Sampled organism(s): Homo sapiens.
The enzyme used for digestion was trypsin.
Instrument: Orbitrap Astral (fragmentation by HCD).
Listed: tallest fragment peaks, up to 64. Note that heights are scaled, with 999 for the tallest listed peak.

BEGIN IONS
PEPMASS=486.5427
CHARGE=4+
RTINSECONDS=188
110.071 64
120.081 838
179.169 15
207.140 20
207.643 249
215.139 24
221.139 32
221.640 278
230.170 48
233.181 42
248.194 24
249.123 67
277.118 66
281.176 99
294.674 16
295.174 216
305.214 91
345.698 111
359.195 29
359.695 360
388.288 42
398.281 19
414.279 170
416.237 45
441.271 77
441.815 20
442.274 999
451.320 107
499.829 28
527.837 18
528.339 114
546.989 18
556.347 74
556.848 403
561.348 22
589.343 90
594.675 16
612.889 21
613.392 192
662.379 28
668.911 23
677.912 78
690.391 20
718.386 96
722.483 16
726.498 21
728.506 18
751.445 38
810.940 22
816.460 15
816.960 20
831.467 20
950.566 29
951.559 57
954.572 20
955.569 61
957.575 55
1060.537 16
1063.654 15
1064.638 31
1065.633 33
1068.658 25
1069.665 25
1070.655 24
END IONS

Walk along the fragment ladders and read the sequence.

The precursor ion (m/z 486.5427, charge 4+) has a neutral mass of 1942.142 Da.

b fragments, read from the N-terminus, starting with one proton (1.007):
b1 442.274: +441.267 = H with the terminal +304.21
b2 589.343: +147.069 = F
b3 718.386: +129.043 = E
b4 831.467: +113.081 = L/I
b(n) 1060.537: +229.070 = tentatively D + N, order unknown
Going from the last b ion to the whole peptide (MH+ minus water): 864.60 = perhaps K(+304.21) + K(+304.21)

Result: [+304.2071]-HFEL<229.070><864.60>, incomplete where a mass is shown. Leu and Ile weigh the same, so both are written L.

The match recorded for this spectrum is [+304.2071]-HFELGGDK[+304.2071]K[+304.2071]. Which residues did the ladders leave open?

GGD weighs 229.070, for the gap of 229.070.
K[+304.2071]K[+304.2071] weighs 864.604, for the gap of 864.60.
Whole peptide: calculated 1942.146 Da, measured 1942.142.

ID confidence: confident
Annotated peaks: 110.071 (imm. H) | 120.081 (imm. F) | 221.640 (b1^2) | 249.123 (internal FE-CO) | 277.118 (internal FE) | 295.174 (b2^2) | 305.214 (cleaved tag) | 359.695 (b3^2) | 414.279 (a1) | 416.237 (b4^2) | 442.274 (b1) | 451.320 (y1) | 499.829 (y3^2) | 528.339 (y4^2) | 556.848 (y5^2) | 561.348 (a2) | 589.343 (b2) | 613.392 (y6^2) | 662.379 (internal GGDK[+304.2071]) | 668.911 (y7-H2O^2) | 677.912 (y7^2) | 690.391 (a3) | 718.386 (b3) | 751.445 (y8^2) | 831.467 (b4) | 1060.537 (b7)